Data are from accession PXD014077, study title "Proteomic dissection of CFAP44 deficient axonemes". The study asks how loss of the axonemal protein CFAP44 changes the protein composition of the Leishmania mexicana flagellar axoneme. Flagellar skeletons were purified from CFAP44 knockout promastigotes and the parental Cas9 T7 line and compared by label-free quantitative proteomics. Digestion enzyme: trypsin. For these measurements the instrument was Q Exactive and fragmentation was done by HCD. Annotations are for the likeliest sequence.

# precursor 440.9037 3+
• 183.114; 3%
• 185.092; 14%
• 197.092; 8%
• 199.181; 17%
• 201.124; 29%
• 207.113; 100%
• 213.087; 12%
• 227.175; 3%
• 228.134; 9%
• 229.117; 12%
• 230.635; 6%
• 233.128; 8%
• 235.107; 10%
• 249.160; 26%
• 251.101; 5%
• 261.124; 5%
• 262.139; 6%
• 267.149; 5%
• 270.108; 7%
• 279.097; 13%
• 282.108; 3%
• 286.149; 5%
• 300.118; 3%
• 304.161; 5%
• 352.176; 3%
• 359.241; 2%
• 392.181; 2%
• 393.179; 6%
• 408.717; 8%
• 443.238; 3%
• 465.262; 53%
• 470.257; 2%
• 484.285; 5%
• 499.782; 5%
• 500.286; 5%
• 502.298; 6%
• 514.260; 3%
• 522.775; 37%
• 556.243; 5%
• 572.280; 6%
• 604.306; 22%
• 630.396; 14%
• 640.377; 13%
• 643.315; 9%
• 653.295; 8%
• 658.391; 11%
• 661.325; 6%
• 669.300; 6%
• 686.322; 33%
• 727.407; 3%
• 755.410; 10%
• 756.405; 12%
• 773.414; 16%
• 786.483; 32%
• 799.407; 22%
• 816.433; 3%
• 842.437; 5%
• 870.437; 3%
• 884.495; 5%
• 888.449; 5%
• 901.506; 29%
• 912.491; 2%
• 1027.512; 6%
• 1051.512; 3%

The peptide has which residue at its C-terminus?
Arginine (R).

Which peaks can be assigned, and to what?
y2+ +ER = 304.161 | y3++ +R = 230.635 | y5++ +NE = 352.176 | y6+ +L = 816.433 | y6++ = 408.717 | y7++ +L = 465.262 | y8++ +D = 522.775 | y9++ +Y = 604.306 | b3+ +LYD = 392.181 | y2-H2O+ = 286.149 | y3-NH3+ = 443.238 | y4-NH3+ = 572.280 | y5-NH3+ = 686.322 | y6-NH3+ = 799.407 | y7-NH3+ = 912.491 | y8-NH3+ = 1027.512 | y8-NH3++ = 514.260 | a2+ = 249.160 | int LLNE = 470.257

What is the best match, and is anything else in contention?
LYDLLNERER (confidence 0.99)

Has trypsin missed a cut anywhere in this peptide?
After R8; 1 in total.